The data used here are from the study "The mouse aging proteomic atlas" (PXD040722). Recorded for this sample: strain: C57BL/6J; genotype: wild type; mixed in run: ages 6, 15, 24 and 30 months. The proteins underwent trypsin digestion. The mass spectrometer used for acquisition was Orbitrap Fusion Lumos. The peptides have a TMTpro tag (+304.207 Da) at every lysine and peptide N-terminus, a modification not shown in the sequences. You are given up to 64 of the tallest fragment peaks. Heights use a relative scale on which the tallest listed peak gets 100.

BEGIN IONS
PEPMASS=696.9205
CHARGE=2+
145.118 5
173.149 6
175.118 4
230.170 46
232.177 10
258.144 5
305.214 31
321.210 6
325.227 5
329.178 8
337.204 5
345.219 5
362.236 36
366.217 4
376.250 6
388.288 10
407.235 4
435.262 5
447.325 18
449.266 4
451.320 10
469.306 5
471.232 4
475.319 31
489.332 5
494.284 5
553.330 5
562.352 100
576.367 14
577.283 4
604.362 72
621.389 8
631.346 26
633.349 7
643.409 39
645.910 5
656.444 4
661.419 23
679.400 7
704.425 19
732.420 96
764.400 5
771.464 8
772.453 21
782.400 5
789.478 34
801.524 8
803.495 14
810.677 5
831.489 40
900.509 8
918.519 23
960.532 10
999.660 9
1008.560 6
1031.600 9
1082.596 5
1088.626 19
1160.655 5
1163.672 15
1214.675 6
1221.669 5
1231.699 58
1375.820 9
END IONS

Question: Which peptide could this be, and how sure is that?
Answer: GLEQVE(-18.01)K
Match confidence: 0.90

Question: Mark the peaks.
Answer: 305.214 (tag ion), 362.236 (b1), 447.325 (a2), 451.320 (y1), 475.319 (b2), 562.352 (y2), 576.367 (a3), 604.362 (b3), 643.409 (y3-H2O), 661.419 (y3), 704.425 (a4), 732.420 (b4), 771.464 (y4-H2O), 772.453 (y4-NH3), 789.478 (y4), 803.495 (a5), 831.489 (b5), 900.509 (y5-H2O), 918.519 (y5), 1031.600 (y6)

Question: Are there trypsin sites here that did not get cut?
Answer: No, none.

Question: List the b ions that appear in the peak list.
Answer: b1, b2, b3, b4 and b5.